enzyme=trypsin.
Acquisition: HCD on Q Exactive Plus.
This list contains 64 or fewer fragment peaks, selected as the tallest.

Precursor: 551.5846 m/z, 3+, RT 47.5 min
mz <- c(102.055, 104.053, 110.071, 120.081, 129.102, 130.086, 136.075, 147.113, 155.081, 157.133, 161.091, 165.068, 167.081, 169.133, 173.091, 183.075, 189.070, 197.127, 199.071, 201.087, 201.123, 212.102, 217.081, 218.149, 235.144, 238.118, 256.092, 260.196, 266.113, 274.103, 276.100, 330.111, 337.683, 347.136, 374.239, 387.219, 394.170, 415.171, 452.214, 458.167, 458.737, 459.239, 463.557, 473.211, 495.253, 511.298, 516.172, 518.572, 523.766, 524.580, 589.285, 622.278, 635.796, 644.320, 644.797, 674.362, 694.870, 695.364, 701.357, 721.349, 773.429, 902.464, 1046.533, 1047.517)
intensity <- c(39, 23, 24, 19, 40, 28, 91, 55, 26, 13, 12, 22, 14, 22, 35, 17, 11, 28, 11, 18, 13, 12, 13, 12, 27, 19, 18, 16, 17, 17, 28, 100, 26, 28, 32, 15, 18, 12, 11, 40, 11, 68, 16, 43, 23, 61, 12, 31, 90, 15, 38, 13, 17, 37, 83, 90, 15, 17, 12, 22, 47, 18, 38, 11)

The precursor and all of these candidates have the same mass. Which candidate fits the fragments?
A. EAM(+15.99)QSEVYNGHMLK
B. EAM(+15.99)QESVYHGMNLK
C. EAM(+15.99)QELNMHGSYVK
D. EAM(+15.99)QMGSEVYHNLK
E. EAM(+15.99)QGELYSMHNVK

D.

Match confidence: 99%
Assignments:
* 147.113 = y1+
* 260.196 = y2+
* 374.239 = y3+
* 511.298 = y4+
* 674.362 = y5+
* 337.683 = y5++
* 773.429 = y6+
* 387.219 = y6++
* 902.464 = y7+
* 495.253 = y8++
* 1046.533 = y9+
* 523.766 = y9++
* 589.285 = y10++
* 201.087 = b2+
* 129.102 = y1-H2O+
* 130.086 = y1-NH3+
* 644.797 = y11-NH3++
* 183.075 = b2-H2O+
* 330.111 = b3-H2O+
* 458.167 = b4-H2O+
* 102.055 = a1+
* 173.091 = a2+
* 189.070 = int. MG
* 199.071 = int. SE-H2O
* 217.081 = int. SE
* 256.092 = int. GSE-H2O
* 274.103 = int. GSE
* 276.100 = int. M(+15.99)Q
* 347.136 = int. AM(+15.99)Q
* 415.171 = int. YHN
* 104.053 = Imm-M
* 110.071 = Imm-H
* 136.075 = Imm-Y